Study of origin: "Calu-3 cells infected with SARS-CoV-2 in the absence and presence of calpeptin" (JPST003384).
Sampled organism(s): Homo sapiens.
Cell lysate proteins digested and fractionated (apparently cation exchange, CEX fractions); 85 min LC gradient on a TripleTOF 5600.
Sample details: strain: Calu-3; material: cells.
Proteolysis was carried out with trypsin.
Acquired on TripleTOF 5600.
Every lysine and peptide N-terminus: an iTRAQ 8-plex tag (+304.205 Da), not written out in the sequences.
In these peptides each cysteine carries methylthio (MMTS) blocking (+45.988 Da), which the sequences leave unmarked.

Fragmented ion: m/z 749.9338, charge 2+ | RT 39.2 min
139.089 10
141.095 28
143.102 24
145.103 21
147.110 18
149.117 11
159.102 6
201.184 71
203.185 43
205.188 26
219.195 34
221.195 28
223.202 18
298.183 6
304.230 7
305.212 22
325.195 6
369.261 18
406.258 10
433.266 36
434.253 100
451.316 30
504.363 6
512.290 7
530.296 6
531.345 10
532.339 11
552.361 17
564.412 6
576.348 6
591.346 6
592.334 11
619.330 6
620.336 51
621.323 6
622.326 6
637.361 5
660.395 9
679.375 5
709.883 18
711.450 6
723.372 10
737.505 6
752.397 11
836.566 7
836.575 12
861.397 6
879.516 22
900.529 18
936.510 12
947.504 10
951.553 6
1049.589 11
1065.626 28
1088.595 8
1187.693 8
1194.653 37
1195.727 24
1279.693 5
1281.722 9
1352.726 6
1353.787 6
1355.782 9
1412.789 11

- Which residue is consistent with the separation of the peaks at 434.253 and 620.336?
  Gap: 186.083 | Match: tryptophan (W) | Residue mass: 186.079

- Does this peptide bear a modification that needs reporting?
  Modifications to report: none.

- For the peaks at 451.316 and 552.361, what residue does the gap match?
  Here the gap is 101.045, a match for threonine (T) with its residue mass of 101.048.

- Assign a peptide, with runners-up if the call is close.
  EWMPVTK [fairly confident]

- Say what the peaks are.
  cleaved tag: 305.212
a1: 406.258
b1: 434.253
y1: 451.316
y2: 552.361
a2: 592.334
b2: 620.336
a3: 723.372
y5: 879.516
b5: 947.504
y6: 1065.626

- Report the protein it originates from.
  Small ribosomal subunit protein uS5 (RPS2, P15880), residues 59 to 65.

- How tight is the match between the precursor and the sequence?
  Calculation gives m/z 749.9310, hence an error of +3.7 ppm.

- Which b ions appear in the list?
  b1, b2 and b5.

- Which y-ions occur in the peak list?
  y1, y2, y5 and y6.